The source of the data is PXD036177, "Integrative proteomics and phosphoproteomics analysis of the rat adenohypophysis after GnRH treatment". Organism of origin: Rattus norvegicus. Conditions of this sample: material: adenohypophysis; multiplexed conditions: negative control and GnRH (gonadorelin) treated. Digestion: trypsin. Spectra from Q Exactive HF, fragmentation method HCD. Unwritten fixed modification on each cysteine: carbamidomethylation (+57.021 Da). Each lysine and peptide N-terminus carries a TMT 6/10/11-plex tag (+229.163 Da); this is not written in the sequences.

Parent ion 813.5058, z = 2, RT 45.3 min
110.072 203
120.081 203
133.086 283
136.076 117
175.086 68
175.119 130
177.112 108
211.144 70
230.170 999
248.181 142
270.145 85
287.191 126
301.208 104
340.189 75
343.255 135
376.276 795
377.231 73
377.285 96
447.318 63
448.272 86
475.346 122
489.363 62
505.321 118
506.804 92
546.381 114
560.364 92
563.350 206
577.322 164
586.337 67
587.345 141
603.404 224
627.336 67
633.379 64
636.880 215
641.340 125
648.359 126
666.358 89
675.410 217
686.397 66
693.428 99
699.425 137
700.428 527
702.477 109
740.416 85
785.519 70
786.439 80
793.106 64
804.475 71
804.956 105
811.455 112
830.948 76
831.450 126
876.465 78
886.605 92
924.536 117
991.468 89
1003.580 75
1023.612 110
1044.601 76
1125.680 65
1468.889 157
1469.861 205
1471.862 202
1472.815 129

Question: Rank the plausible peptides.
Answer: GPGAEVALVGGLK (prob. 0.99)

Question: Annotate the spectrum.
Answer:
intact tag: 230.170
y(1): 376.276
y(4): 603.404
b(1): 287.191
b(5): 641.340
b(8): 924.536
y(3): 546.381
b(7): 811.455
b(9): 1023.612
y(5): 702.477
y(7): 886.605
b(6): 740.416
y(2): 489.363

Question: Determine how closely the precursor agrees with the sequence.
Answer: The mass error is +3.2 ppm, as the calculated m/z is 813.5032.